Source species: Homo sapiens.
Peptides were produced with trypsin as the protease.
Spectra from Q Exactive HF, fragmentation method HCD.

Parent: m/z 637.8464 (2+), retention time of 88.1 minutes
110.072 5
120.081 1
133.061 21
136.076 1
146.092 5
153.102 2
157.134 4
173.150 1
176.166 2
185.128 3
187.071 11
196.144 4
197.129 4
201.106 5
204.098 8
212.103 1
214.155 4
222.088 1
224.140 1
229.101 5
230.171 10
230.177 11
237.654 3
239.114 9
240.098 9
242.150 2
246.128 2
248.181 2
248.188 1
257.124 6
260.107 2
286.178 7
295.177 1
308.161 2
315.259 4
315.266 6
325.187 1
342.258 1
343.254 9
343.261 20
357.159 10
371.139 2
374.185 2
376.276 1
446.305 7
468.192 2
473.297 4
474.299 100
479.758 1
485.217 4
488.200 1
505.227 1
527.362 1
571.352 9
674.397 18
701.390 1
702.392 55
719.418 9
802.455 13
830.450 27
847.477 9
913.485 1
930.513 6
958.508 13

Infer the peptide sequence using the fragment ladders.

The precursor, m/z 637.8464 with charge state 2+, has neutral mass 1273.678 Da.

Here is the b series, read from the N-terminus and starting from a proton (1.007):
b1 343.254: +342.247 = L/I with the terminal +229.16
b2 474.299: +131.045 = M
b3 571.352: +97.053 = P
b4 702.392: +131.040 = M
b5 830.450: +128.058 = Q
b6 958.508: +128.058 = Q
Difference between MH+ less water and the last b ion: 298.17 = residues not identified by this step

What the steps support is (+229.16)-LMPMQQ[gap 298.17]; they leave the rest open. L = Leu or Ile.

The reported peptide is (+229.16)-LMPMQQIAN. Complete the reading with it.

298.17 = IAN (calculated 298.164)
Its calculated mass is 1273.673 Da, and the precursor gives 1273.678.

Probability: 99%
Explained peaks: 133.06: y1, 157.13: internal IA-CO, 185.13: internal IA, 187.07: y2-NH3, 201.11: internal MP-CO, 204.10: y2, 214.16: internal QI-CO, 229.10: internal MP, 230.17: cleaved tag, 242.15: internal QI, 257.12: internal QQ, 260.11: internal MQ, 315.26: a1, 343.25: b1, 357.16: internal PMQ, 446.31: a2, 474.30: b2, 485.22: internal PMQQ, 488.20: internal MPMQ, 571.35: b3, 674.40: a4, 702.39: b4, 802.46: a5, 830.45: b5, 930.51: a6, 958.51: b6